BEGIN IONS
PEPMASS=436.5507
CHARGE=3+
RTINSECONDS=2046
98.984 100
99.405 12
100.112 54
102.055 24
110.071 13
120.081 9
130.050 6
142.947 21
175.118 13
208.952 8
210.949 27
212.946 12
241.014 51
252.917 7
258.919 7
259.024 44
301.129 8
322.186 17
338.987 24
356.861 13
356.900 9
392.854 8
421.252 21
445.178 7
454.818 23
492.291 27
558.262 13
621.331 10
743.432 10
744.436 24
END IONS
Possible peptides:
  HYSGLEEAVFR (99%)
Chemical formula: C59H86N16O18; Calculated monoisotopic mass: 1306.6306 Da; Error: -0.3 ppm; Share of listed intensity explained: 26%; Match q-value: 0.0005
Interpreted peaks: imm(E) = 102.06 | imm(H) = 110.07 | imm(F) = 120.08 | y1 = 175.12 | b2 = 301.13 | y2 = 322.19 | y3 = 421.25 | b4 = 445.18 | y4 = 492.29 | b5 = 558.26 | y5 = 621.33

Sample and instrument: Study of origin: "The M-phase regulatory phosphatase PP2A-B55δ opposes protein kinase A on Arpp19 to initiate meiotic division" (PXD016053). The sample is from Xenopus laevis. The digestion used trypsin. Instrument | Q Exactive Plus.